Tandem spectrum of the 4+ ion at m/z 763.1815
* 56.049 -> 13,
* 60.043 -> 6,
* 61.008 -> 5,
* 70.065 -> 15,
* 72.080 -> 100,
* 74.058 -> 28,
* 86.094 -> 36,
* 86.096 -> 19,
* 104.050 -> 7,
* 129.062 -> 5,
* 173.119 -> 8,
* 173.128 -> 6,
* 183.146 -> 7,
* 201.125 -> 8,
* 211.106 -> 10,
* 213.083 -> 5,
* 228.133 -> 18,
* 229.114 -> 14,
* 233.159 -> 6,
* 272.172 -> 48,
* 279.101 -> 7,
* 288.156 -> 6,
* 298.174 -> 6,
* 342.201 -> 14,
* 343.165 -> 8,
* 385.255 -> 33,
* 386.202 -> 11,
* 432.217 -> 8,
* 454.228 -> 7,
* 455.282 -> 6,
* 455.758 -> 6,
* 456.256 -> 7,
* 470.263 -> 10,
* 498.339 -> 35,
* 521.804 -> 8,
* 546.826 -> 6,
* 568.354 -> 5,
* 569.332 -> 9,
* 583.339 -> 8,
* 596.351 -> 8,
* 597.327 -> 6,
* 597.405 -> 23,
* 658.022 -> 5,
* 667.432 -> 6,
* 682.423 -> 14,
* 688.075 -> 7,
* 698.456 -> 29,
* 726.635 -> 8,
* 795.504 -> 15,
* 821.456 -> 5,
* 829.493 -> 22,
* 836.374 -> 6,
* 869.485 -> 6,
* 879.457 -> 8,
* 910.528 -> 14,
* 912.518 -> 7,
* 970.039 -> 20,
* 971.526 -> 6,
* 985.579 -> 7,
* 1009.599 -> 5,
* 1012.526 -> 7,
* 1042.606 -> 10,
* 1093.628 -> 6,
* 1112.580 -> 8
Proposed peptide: VQDLLLLDVTPLSQGLETAGGVMTVLIPR via the M+1 peak
Probability: 90%
Modifications: none; Chemical formula: C136H234N34O42S; Calculated monoisotopic mass: 3047.6941 Da; Intensity explained: 66%; Backbone bonds with an ion: 17 of 28; Measured neutral mass: 3048.697 Da (M+1 peak)
Annotated peaks:
272.172  y2
385.255  y3
498.339  y4
597.405  y5
698.456  y6
829.493  y7
985.579  y9
1042.606  y10
521.804  y10++
821.456  y16++
970.039  y19++
228.133  b2
343.165  b3
569.332  b5
682.423  b6
795.504  b7
910.528  b8
1009.599  b9
912.518  y18-H2O++
211.106  b2-NH3
1093.628  b10-NH3
173.128  int VT-CO
201.125  int VT
298.174  int VTP
342.201  int DLL
386.202  int LSQG
470.263  int QDLL
60.043  imm(S)
70.065  imm(P)
72.080  imm(V)
86.096  imm(L/I)
104.050  imm(M)

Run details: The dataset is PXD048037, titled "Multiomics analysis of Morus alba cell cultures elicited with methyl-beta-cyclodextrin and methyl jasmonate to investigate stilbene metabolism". The sample is from Morus alba. Morus alba cell suspension cultures were elicited with methyl-beta-cyclodextrin plus methyl jasmonate to study stilbene biosynthesis. Elicited and control cultures were sampled over a time course, and label-free proteomics was run at 24, 48 and 72 hours alongside RNA-seq used to reannotate the genome. Digestion protease: trypsin. Acquired on 6550 iFunnel Q-TOF LC/MS with CID.